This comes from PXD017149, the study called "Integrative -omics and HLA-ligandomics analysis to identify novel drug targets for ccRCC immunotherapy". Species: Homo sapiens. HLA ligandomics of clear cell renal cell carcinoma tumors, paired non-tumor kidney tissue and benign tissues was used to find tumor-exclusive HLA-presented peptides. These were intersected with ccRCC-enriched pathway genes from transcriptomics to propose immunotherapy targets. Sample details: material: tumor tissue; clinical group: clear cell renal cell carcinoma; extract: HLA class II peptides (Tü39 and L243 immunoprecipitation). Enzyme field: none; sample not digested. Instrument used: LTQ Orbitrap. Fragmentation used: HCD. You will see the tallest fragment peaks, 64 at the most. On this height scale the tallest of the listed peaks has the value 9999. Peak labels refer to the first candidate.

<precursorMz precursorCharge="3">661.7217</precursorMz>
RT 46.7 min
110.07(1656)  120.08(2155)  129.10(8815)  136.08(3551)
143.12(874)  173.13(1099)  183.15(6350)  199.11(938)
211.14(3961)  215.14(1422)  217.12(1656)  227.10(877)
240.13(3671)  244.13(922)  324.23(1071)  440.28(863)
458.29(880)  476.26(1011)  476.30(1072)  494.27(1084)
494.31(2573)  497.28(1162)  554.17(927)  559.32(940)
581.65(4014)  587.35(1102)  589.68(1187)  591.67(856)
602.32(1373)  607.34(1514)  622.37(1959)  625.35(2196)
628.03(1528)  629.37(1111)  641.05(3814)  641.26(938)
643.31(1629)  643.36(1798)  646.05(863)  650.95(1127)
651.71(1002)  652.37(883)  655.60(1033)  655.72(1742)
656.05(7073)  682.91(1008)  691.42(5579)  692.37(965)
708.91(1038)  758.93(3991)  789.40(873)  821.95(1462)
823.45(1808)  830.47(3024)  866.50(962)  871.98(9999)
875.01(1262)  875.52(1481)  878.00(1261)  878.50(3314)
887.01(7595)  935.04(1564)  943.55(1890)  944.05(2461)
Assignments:
217.12 → y2 +PT
691.42 → y12^2+
830.47 → y14^2+ +YD
887.01 → y15^2+ +I
591.67 → y15^3+
943.55 → y16^2+ +I
629.37 → y16^3+
211.14 → b2 +PI
324.23 → b3 +I
602.32 → b5 +YD
199.11 → y2-18
821.95 → y14-17^2+
878.00 → y15-18^2+
878.50 → y15-17^2+
935.04 → y16-17^2+
875.01 → b15-18^2+
183.15 → a2
655.72 → parent-18^3+
656.05 → parent-17^3+
136.08 → Imm-Y
875.52 → b15-18^2+ isotope
944.05 → y16^2+ isotope
What it could be: {"PIIYDIRARPRKISSPT": "90%"}
Modifications: none
Precursor mass error: +0.4 ppm
Intensity explained: 43%
Bonds covered: 5 of 16
Precursor neutral mass: 1982.143 Da